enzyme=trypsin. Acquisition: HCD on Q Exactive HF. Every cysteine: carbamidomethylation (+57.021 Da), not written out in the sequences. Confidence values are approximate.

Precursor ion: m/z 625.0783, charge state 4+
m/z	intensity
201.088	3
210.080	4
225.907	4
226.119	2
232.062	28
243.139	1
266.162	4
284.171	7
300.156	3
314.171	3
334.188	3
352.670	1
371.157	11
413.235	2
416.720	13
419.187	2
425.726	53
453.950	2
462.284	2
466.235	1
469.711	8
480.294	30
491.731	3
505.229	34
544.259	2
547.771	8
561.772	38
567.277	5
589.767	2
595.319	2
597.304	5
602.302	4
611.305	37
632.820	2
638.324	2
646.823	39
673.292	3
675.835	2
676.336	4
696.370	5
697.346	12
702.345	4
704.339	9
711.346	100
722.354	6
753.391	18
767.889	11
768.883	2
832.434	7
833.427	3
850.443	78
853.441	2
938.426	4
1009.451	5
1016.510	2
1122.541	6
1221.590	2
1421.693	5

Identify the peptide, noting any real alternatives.
ATAYHEAGHAIVAEILPGTDPVHK
Match confidence: 99%

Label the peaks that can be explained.
* 201.088 = int EA
* 226.119 = b3-18
* 266.162 = y2-18
* 284.171 = y2
* 300.156 = int VAE
* 314.171 = int AEI
* 334.188 = int PVH
* 371.157 = int PGTD
* 416.720 = y8-18^2
* 425.726 = y8^2
* 462.284 = y4-18
* 469.711 = b9^2
* 480.294 = y4
* 505.229 = b10^2
* 561.772 = b11^2
* 567.277 = int PGTDPV
* 595.319 = y5
* 602.302 = b12-18^2
* 611.305 = b12^2
* 646.823 = b13^2
* 673.292 = b6
* 696.370 = y6
* 702.345 = b14-18^2
* 711.346 = b14^2
* 753.391 = y7
* 767.889 = b15^2
* 832.434 = y8-18
* 850.443 = y8
* 1009.451 = b10
* 1122.541 = b11
* 1421.693 = b14

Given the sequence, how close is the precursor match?
+3.2 ppm, based on a calculated m/z of 625.0763.